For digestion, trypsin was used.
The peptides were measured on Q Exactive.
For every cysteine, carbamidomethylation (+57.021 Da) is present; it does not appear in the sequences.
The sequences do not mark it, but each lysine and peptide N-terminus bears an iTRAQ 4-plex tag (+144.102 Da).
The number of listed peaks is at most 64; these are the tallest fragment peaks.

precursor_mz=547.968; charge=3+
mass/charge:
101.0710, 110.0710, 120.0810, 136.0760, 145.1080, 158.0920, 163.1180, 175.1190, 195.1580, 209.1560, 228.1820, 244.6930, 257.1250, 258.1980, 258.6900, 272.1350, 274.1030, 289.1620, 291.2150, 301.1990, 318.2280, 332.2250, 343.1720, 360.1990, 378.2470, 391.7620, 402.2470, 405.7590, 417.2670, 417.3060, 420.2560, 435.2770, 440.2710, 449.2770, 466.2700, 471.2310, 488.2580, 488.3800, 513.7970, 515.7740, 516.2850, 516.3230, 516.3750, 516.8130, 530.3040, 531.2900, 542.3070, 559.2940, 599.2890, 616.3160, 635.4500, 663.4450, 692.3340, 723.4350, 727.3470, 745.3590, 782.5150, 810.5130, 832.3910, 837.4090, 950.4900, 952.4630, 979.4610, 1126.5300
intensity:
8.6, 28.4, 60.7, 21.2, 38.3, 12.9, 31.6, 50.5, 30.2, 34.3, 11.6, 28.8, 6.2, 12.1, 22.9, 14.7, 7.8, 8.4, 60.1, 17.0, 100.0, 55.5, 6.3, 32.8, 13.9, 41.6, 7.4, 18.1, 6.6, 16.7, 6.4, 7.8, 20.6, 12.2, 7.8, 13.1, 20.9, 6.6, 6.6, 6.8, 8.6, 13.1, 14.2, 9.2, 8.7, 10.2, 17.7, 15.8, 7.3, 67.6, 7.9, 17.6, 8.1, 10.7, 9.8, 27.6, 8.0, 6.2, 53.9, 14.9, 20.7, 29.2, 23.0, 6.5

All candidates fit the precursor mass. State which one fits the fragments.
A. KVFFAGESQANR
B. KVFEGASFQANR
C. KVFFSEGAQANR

Pick C, KVFFSEGAQANR.

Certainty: 99%
Peak identities:
m/z 175.1190: y1
m/z 289.1620: y2
m/z 360.1990: y3
m/z 488.2580: y4
m/z 559.2940: y5
m/z 616.3160: y6
m/z 745.3590: y7
m/z 832.3910: y8
m/z 979.4610: y9
m/z 1126.5300: y10
m/z 417.3060: b1
m/z 209.1560: b1^2
m/z 516.3750: b2
m/z 258.6900: b2^2
m/z 663.4450: b3
m/z 332.2250: b3^2
m/z 810.5130: b4
m/z 405.7590: b4^2
m/z 449.2770: b5^2
m/z 513.7970: b6^2
m/z 542.3070: b7^2
m/z 158.0920: y1-NH3
m/z 272.1350: y2-NH3
m/z 343.1720: y3-NH3
m/z 471.2310: y4-NH3
m/z 599.2890: y6-NH3
m/z 727.3470: y7-H2O
m/z 440.2710: b5-H2O^2
m/z 488.3800: a2
m/z 635.4500: a3
m/z 782.5150: a4
m/z 257.1250: internal GAQ
m/z 274.1030: internal SEG
m/z 101.0710: Imm-Q
m/z 120.0810: Imm-F
m/z 145.1080: cleaved tag